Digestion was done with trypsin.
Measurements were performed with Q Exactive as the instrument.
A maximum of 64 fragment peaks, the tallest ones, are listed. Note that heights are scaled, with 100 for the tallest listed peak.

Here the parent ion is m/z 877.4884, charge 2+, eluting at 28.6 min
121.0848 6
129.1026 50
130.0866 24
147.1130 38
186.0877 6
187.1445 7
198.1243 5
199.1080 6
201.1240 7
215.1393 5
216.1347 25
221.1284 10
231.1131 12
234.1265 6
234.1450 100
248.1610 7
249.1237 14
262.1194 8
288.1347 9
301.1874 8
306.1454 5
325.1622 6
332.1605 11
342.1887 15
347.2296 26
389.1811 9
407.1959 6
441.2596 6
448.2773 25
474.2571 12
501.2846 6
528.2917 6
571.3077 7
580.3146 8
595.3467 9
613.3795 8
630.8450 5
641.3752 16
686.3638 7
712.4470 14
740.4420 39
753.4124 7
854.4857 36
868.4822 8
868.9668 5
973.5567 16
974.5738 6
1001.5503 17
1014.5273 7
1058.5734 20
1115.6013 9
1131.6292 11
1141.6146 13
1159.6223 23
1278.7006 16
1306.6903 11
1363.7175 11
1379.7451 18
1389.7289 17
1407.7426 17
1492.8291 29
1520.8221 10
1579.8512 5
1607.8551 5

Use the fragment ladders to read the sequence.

Since the precursor at m/z 877.4884 has charge 2+, its neutral mass is 1752.962 Da.

The y series goes from the C-terminus, and its starting value is water plus a proton (19.018):
y1 147.1130: +128.0952 = K
y2 234.1450: +87.0320 = S
y3 347.2296: +113.0846 = L/I
y4 448.2773: +101.0477 = T
y5 595.3467: +147.0694 = F
y7 753.4124: +158.0657 = possibly A + S, or G + T (order not shown)
y9 1014.5273: +261.1149 = possibly F + N (order not shown)
Remaining mass between the last y ion and MH+: 739.44 = an unread stretch

Beginning at a proton (1.007), read the b ions from the N-terminus:
b2 186.0877: +185.0804 = possibly A + N, or G + Q (order not shown)
b3 342.1887: +156.1010 = R
b4 441.2596: +99.0709 = V
b5 528.2917: +87.0321 = S
b6 641.3752: +113.0835 = L/I
b7 740.4420: +99.0668 = V
b8 854.4857: +114.0437 = N
b9 1001.5503: +147.0646 = F
b10 1058.5734: +57.0231 = G
b11 1159.6223: +101.0489 = T
b12 1306.6903: +147.0680 = F
b13 1407.7426: +101.0523 = T
b14 1520.8221: +113.0795 = L/I
b15 1607.8551: +87.0330 = S
The whole peptide (MH+ - H2O) lies 128.10 above the last b ion, matching K

Partial sequence: [gap 185.0804]RVSLVNFGTFTLSK. Mass does not tell L from I, so L stands for either.

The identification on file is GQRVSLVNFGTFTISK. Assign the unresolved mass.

- GQ: calculated 185.080, observed 185.0804
Peptide mass: 1752.952 Da (calculated).

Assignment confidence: 99%
Labelled peaks: y1-H2O (129.1026) | y1-NH3 (130.0866) | y1 (147.1130) | b2 (186.0877) | int(TI-CO) (187.1445) | int(SL) (201.1240) | int(TI) (215.1393) | y2-H2O (216.1347) | int(TF-CO) (221.1284) | int(TF-H2O) (231.1131) | y2 (234.1450) | int(TF) (249.1237) | int(NF) (262.1194) | int(FGT-H2O) (288.1347) | int(FGT) (306.1454) | b3-NH3 (325.1622) | b3 (342.1887) | y3 (347.2296) | int(GTFT) (407.1959) | b4 (441.2596) | y4 (448.2773) | b9^2+ (501.2846) | b5 (528.2917) | b11-H2O^2+ (571.3077) | b11^2+ (580.3146) | y5 (595.3467) | a6 (613.3795) | b6 (641.3752) | a7 (712.4470) | b7 (740.4420) | y7 (753.4124) | b8 (854.4857) | prec-H2O^2+ (868.4822) | prec-NH3^2+ (868.9668) | a9 (973.5567) | b9 (1001.5503) | y9 (1014.5273) | b10 (1058.5734) | a11 (1131.6292) | b11-H2O (1141.6146) | b11 (1159.6223) | a12 (1278.7006) | b12 (1306.6903) | a13 (1379.7451) | b13-H2O (1389.7289) | b13 (1407.7426) | a14 (1492.8291) | b14 (1520.8221) | a15 (1579.8512) | b15 (1607.8551)